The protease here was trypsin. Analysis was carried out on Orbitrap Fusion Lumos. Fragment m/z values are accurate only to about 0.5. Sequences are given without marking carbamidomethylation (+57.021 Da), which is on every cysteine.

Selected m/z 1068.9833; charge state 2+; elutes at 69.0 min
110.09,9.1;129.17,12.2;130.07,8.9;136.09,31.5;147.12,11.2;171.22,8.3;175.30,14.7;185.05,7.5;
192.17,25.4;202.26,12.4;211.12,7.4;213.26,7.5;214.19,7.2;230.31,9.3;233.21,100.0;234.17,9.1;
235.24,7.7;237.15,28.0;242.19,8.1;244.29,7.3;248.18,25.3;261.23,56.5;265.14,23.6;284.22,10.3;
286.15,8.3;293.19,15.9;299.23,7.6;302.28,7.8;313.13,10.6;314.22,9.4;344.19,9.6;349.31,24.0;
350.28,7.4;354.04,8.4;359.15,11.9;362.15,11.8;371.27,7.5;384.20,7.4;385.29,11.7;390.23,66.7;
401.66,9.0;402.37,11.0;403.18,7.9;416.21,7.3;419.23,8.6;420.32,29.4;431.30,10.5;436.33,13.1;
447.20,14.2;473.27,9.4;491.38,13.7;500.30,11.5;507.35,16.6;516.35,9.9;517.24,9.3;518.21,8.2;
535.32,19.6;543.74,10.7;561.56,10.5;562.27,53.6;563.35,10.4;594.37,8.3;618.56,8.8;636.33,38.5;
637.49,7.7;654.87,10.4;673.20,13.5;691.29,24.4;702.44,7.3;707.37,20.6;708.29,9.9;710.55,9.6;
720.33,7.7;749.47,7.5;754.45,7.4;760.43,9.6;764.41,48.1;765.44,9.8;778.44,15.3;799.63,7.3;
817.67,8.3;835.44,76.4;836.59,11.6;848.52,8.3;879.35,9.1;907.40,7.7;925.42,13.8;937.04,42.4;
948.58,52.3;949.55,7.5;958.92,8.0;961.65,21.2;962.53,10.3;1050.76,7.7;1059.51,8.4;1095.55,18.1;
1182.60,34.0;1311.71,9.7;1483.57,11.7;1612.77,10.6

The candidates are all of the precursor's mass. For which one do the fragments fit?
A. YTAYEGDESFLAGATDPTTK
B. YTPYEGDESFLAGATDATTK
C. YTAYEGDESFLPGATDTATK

B - YTPYEGDESFLAGATDATTK.

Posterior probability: 99%
Peak identities: 129.17 = y1-H2O, 147.12 = y1, 237.15 = a2, 248.18 = y2, 265.14 = b2, 344.19 = b3-H2O, 349.31 = y3, 350.28 = y3 iso1, 362.15 = b3, 420.32 = y4, 507.35 = b4-H2O, 535.32 = y5, 636.33 = y6, 637.49 = y6 iso1, 707.37 = y7, 708.29 = y7 iso1, 764.41 = y8, 765.44 = y8 iso1, 835.44 = y9, 836.59 = y9 iso1, 937.04 = y18 2+, 948.58 = y10, 949.55 = y10 iso1, 1095.55 = y11, 1182.60 = y12, 1311.71 = y13, 1483.57 = y15 or b14-H2O, 1612.77 = y16